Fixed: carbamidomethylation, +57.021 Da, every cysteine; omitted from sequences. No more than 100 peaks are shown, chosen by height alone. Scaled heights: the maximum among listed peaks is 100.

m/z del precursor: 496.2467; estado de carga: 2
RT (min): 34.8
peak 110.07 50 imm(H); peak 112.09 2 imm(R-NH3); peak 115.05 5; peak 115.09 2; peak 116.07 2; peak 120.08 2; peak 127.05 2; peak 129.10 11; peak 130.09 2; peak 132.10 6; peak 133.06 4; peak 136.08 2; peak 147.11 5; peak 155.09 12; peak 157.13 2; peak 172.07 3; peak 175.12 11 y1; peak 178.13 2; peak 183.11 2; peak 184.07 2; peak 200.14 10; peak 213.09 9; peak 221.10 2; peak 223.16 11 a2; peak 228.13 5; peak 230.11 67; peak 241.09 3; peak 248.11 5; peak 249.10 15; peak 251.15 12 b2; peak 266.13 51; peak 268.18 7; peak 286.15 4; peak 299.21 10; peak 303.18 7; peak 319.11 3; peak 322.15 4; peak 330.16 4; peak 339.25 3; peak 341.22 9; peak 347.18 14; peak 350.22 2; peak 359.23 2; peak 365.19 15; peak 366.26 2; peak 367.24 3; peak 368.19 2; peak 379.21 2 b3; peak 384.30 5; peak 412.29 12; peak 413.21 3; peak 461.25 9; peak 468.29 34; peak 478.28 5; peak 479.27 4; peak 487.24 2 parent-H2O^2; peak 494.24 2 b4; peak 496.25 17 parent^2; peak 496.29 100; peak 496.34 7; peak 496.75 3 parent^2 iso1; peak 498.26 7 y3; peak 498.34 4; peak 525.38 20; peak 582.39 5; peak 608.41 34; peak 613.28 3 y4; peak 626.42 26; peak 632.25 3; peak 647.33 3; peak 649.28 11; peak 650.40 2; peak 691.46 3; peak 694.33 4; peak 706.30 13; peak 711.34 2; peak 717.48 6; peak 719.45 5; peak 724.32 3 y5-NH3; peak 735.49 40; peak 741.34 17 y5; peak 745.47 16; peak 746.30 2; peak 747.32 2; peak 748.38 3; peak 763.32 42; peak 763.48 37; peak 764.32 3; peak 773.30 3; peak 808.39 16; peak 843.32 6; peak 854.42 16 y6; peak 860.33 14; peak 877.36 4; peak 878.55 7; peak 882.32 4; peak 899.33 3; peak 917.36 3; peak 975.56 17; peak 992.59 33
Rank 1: HLQDWHR (0.90)
Mods: none | Elemental formula: C44H62N16O11 | Calculated mass: 990.4784 Da | Observed mass: 990.479 Da | Residues whose order the peaks leave open: W5-H6

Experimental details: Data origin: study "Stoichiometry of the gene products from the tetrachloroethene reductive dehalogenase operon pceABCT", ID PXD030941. Digest: trypsin. Acquisition instrument: Orbitrap Exploris 480.